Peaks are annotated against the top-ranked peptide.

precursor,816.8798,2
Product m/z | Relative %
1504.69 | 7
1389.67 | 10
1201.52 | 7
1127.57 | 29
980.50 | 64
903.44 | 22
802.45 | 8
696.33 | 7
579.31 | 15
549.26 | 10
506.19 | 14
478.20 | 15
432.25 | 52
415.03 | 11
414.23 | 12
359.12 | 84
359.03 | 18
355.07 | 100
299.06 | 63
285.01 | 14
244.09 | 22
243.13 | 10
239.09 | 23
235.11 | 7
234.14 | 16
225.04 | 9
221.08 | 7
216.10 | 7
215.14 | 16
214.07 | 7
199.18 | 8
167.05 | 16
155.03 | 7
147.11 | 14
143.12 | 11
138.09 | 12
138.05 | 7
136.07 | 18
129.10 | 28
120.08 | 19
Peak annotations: {"147.11": "y1 +K", "234.14": "y2 +S", "432.25": "y4 +PT", "579.31": "y5 +F", "980.50": "y9", "1127.57": "y10 +F", "1389.67": "y12 +DF", "1504.69": "y13 +D", "244.09": "b2 +(cam)-AD", "359.12": "b3 +D", "506.19": "b4 +F", "1201.52": "b10", "129.10": "y1-H2O", "414.23": "y4-H2O", "216.10": "a2", "478.20": "a4", "120.08": "imm F"}
Proposed peptides:
* (cam)-ADDFFGTDKFPTSK	favoured, 75%
* AD(cam)DFFGTDKFPTSK	outside chance, 10%

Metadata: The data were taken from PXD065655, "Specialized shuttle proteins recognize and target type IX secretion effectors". Sampled organism(s): Flavobacterium johnsoniae. Sample details: strain: CJ1827 (streptomycin-resistant derivative of ATCC 17061); material: cell lysate; medium: Casitone Yeast Extract (CYE); extract: anti-GFP co-immunoprecipitation after DSSO cross-linking. The digestion used trypsin. MS instrument: Q Exactive Plus. Multiply charged fragments may be listed at their singly charged m/z, since the data were charge-deconvoluted.